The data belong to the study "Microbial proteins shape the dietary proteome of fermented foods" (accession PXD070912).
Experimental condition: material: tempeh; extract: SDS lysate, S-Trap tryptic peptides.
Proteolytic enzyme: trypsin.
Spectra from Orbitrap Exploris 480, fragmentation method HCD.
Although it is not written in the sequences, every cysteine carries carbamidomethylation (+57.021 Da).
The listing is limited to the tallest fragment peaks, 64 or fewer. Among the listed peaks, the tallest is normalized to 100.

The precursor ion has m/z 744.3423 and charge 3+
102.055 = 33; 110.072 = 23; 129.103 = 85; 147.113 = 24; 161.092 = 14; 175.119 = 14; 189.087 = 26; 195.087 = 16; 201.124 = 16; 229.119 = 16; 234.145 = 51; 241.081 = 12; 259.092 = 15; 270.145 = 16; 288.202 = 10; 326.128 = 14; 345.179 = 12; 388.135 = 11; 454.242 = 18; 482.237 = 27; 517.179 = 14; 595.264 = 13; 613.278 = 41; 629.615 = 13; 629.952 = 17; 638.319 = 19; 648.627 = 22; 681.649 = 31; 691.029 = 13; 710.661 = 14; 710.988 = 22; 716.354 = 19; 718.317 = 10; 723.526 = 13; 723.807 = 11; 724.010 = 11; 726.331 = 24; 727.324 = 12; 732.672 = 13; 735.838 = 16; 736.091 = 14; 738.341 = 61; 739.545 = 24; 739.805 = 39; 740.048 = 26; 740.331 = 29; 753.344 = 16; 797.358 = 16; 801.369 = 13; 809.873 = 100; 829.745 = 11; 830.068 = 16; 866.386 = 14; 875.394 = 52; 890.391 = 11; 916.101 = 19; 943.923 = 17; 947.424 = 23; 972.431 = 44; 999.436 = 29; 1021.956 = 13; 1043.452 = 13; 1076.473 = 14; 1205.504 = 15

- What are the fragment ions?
  147.11 y1 +K
234.15 y2 +S
638.32 y5 +FQE
753.34 y6 +D
947.42 y8 +GH
1076.47 y9 +E
1205.50 y10 +E
809.87 y14++
875.39 y15++ +M
943.92 y16++ +H
972.43 y17++ +G
648.63 y17+++
1021.96 y18++ +V
681.65 y18+++
710.66 y19+++ +S
189.09 b2 +TS
345.18 b4 +VG
482.24 b5 +H
613.28 b6 +M
797.36 b8 +PS
999.44 b18++
129.10 y1-H2O
866.39 y15-H2O++
270.15 b3-H2O
595.26 b6-H2O
161.09 a2
454.24 a5
738.34 precursor-H2O+++
195.09 internal-GH
241.08 internal-EE-H2O
259.09 internal-EE
326.13 internal-GHM
102.06 immonium E
110.07 immonium H

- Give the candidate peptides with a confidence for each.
  1. TSVGHMPSTKEEGHDFQESK [0.99]